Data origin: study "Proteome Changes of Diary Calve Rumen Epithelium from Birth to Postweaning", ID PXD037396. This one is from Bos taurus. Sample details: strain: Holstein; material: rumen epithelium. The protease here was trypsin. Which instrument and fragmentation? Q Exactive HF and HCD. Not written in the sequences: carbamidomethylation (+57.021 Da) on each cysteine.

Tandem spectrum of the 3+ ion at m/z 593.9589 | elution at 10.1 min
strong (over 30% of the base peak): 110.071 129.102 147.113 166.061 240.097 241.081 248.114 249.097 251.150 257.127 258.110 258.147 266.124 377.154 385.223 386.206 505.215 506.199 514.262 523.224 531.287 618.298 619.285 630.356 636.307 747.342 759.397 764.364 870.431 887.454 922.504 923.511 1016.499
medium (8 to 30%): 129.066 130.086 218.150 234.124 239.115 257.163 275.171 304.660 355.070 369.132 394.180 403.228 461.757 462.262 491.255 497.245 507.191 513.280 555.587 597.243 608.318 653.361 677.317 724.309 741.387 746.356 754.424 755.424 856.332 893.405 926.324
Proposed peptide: QHQELQEQEVQQQK, probability 99%
Modifications: none
Chemical formula: C73H118N24O28
Theoretical neutral mass: 1778.8547 Da
Precursor mass error: +0.1 ppm
Bond coverage: 12 of 13
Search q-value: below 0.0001
From protein: IVL protein (IVL, A6QNU2)
Residues the ladder does not order: Q1-H2
Peak annotations:
imm H	110.071
y1-H2O	129.102
y1-NH3	130.086
y1	147.113
b2-H2O	248.114
b2-NH3	249.097
y2-NH3	258.147
b2	266.124
y2	275.171
b3-NH3	377.154
y3-NH3	386.206
b3	394.180
y3	403.228
b4-H2O	505.215
b4-NH3	506.199
y4-H2O	513.280
y4-NH3	514.262
b4	523.224
y4	531.287
a5	608.318
b5-H2O	618.298
b5-NH3	619.285
y5	630.356
b5	636.307
y6-H2O	741.387
b6-H2O	746.356
b6-NH3	747.342
y6	759.397
b6	764.364
y7-NH3	870.431
y7	887.454
b7	893.405
y8	1016.499